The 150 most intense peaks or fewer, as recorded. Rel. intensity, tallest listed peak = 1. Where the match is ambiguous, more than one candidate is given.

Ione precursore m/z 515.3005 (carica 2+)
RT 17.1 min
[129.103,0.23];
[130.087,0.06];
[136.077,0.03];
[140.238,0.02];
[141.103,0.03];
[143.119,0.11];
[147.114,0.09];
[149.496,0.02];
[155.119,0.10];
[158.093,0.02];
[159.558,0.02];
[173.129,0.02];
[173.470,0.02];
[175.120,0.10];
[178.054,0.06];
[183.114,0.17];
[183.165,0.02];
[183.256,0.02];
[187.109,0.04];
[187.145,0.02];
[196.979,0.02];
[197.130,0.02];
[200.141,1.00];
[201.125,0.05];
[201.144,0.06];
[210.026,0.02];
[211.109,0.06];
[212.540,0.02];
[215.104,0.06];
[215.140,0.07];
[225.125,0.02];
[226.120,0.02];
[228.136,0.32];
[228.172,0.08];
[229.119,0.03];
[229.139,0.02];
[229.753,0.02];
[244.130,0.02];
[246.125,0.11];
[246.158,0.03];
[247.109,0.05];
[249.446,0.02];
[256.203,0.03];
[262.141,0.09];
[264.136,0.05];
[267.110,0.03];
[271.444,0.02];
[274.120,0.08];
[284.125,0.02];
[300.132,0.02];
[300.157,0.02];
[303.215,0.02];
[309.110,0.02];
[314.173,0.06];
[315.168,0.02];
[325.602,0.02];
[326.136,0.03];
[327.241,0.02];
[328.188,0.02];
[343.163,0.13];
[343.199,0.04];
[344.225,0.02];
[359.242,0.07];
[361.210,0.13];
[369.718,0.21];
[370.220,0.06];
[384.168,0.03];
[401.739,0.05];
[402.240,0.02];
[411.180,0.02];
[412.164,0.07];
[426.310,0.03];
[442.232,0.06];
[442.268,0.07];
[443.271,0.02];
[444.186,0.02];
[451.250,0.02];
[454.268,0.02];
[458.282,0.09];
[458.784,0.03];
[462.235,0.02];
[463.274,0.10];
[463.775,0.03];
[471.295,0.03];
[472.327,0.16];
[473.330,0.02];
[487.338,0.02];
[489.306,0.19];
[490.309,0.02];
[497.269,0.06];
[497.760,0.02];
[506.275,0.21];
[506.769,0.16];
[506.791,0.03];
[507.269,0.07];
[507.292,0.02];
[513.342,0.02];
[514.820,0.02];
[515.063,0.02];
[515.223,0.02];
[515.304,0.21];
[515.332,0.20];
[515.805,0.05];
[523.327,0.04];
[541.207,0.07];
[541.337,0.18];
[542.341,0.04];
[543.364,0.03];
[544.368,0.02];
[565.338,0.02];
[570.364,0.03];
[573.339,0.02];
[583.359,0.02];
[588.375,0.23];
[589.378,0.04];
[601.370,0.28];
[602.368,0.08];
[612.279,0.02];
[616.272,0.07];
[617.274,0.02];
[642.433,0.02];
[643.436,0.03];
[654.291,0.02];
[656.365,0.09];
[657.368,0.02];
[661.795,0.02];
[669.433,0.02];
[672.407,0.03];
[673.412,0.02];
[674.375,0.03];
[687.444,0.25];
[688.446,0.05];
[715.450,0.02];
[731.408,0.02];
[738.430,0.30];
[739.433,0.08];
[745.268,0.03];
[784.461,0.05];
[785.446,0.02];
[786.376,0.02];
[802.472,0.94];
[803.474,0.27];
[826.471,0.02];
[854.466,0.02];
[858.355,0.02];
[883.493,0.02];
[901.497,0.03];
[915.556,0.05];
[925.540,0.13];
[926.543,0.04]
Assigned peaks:
- y1 +K, 147.114
- y2 +D, 262.141
- y3 +V, 361.210
- y4 +K, 489.306
- y5 +V, 588.375
- y6 +V, 687.444
- y6 2+, 344.225
- y7 +D, 802.472
- y7 2+, 401.739
- y8 +L, 915.556
- y8 2+, 458.282
- b2 +NL, 228.136
- b3 +D, 343.163
- b4 +V, 442.232
- b8, 883.493
- y1-H2O, 129.103
- y1-NH3, 130.087
- y2-H2O, 244.130
- y3-H2O, 343.199
- y4-H2O, 471.295
- y5-H2O, 570.364
- y6-H2O, 669.433
- y7-H2O, 784.461
- y7-NH3, 785.446
- b2-NH3, 211.109
- b3-NH3, 326.136
- a2, 200.141
- a3, 315.168
- p-NH3 2+, 506.791
- p 2+, 515.304
- internal DV-CO, 187.109
- internal LD-CO, 201.125
- internal DV, 215.104
- internal VK, 228.172
- internal LD, 229.119
- internal DVV, 314.173
- internal VVK, 327.241
- internal LDV, 328.188
- internal VVKV, 426.310
- internal DVVK, 442.268
- a2 isotope, 201.144
- b2 isotope, 229.139
- y7 2+ isotope, 402.240
- internal DVVK isotope, 443.271
- y8 2+ isotope, 458.784
- y4 isotope, 490.309
- p-NH3 2+ isotope, 507.292
- p 2+ isotope, 515.805
- y5 isotope, 589.378
- y6 isotope, 688.446
- y7 isotope, 803.474
Call: NLDVVKVDK - 0.99
Cleavages seen: 8 of 8 | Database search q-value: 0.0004 | Precursor neutral mass: 1028.586 Da

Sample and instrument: Organism: Candidatus Kuenenia stuttgartensis. Recorded for this sample: run type: fraction series; strain: CSTR1; material: cell extract; extract: size exclusion fraction F4 (0.5 mL); fraction: F4. Proteins were subjected to digestion with trypsin. The instrument was Orbitrap Fusion, and the fragmentation method was HCD.